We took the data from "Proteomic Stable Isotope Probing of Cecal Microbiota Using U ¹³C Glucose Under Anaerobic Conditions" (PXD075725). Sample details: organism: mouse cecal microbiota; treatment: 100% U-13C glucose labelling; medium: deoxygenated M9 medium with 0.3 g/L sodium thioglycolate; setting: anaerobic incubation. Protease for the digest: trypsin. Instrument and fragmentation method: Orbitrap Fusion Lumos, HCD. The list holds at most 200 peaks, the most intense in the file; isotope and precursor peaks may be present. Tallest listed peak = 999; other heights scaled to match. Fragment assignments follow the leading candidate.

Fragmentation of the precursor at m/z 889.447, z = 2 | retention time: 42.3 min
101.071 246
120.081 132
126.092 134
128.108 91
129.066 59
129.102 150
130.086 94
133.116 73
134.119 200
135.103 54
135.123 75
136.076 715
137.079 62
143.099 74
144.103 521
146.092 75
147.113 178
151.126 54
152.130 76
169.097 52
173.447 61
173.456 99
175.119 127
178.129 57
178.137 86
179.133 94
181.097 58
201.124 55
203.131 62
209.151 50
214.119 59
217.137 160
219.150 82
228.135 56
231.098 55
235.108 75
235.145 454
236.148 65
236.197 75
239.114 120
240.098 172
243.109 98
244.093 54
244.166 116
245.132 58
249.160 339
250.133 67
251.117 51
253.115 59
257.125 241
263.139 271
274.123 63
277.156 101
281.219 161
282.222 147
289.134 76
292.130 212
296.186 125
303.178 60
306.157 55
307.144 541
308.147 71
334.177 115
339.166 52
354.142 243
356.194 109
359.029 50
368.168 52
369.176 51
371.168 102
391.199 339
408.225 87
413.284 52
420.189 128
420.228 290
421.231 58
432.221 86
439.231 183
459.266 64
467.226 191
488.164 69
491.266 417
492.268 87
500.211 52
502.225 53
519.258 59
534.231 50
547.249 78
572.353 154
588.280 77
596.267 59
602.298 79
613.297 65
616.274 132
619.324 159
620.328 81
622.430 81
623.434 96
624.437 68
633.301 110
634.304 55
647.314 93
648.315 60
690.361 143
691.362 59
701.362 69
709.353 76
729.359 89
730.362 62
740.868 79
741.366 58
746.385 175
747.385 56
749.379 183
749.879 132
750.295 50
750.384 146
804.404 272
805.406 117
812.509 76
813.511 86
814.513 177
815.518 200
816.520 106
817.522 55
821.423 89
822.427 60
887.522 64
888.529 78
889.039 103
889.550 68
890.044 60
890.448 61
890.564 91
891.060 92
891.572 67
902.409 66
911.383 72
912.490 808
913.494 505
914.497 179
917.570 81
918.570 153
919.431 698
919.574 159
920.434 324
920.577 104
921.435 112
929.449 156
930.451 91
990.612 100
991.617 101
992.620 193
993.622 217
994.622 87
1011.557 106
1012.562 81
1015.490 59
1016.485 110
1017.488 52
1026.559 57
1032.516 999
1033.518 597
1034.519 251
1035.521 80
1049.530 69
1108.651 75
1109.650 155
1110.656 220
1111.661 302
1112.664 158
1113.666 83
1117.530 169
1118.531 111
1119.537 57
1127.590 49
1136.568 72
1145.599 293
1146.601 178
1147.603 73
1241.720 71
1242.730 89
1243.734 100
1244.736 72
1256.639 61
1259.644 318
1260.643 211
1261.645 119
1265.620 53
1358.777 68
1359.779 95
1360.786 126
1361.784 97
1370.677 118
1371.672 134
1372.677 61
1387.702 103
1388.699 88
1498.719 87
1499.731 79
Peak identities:
1032.516  y9
136.076  immonium Y
919.431  y8
1033.518  y9 M+1
307.144  y2
235.145  a2
491.266  y4
391.199  b3
920.434  y8 M+1
1259.644  y11
1145.599  y10
420.228  y3
804.404  y7
263.139  b2
1034.519  y9 M+2
101.071  immonium Q
257.125  int QQ
292.130  int YQ
1260.643  y11 M+1
749.379  y13-H2O++
147.113  y1
1146.601  y10 M+1
746.385  b6
619.324  y5
129.102  y1-H2O
750.384  y13-H2O++ M+2
690.361  y6
1371.672  y12-NH3 M+1
616.274  b5-NH3
749.879  y13-H2O++ M+1
420.189  int YQQ
1261.645  y11 M+2
1370.677  y12-NH3
805.406  y7 M+1
921.435  y8 M+2
633.301  b5
356.194  int QNI
1387.702  y12
371.168  int QQN
243.109  int QN
130.086  y1-NH3
729.359  b6-NH3
1388.699  y12 M+1
492.268  y4 M+1
620.328  y5 M+1
1035.521  y9 M+3
602.298  y5-NH3
289.134  y2-H2O
1147.603  y10 M+2
308.147  y2 M+1
902.409  y8-NH3
236.148  a2 M+1
274.123  int LC[Carbamidomethyl]
730.362  b6-NH3 M+1
137.079  immonium Y M+1
1372.677  y12-NH3 M+2
691.362  y6 M+1
519.258  b4
1015.490  y9-NH3
421.231  y3 M+1
245.132  b2-H2O
747.385  b6 M+1
228.135  int NI
634.304  b5 M+1
534.231  int YQQN
1127.590  y10-H2O
Possible peptides: {"VYQQNIIDNAQALC[Carbamidomethyl]K": "99%"}
Bond coverage: 13 of 14
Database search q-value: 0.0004
Measured neutral mass: 1776.879 Da
Order not fixed by the main ion series: V1-Y2